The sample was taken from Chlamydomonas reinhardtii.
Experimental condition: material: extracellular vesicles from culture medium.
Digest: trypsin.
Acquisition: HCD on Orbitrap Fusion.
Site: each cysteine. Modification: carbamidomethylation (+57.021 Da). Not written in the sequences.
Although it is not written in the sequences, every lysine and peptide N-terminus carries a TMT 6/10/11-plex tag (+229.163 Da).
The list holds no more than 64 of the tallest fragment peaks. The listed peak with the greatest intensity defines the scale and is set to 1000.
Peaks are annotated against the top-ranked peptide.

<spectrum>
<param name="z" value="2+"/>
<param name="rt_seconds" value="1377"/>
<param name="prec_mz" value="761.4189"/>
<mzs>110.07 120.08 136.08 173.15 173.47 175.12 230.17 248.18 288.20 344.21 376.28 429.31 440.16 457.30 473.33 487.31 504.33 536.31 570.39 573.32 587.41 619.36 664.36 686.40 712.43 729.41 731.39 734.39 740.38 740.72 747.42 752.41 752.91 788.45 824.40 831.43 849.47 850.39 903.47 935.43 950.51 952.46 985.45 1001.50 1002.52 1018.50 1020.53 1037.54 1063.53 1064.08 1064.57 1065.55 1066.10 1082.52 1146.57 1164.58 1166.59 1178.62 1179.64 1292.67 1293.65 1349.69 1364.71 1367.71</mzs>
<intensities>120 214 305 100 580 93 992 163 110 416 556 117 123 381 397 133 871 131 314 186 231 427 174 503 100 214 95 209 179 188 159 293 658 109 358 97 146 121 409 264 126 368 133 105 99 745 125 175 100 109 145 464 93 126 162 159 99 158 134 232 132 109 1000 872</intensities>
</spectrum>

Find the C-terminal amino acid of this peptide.
Lysine (K).

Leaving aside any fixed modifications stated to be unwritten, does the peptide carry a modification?
Yes, this peptide has dioxidation on W4.

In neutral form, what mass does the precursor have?
The m/z less the proton mass (1.00728), all multiplied by 2, is 1520.823 Da.

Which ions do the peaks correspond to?
cleaved tag = 230.17; b1 = 344.21; y1 = 376.28; a2 = 429.31; b2 = 457.30; y2-17 = 487.31; y2 = 504.33; b3 = 570.39; y3 = 619.36; y4 = 734.39; precursor-18(2+) = 752.41; precursor-17(2+) = 752.91; b4 = 788.45; b5 = 903.47; y5-17 = 935.43; y5 = 952.46; b6 = 1018.50; y6 = 1065.55; b7 = 1146.57; y7 = 1178.62

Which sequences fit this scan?
* NLLW[+31.9898]DDQK - strong, 90%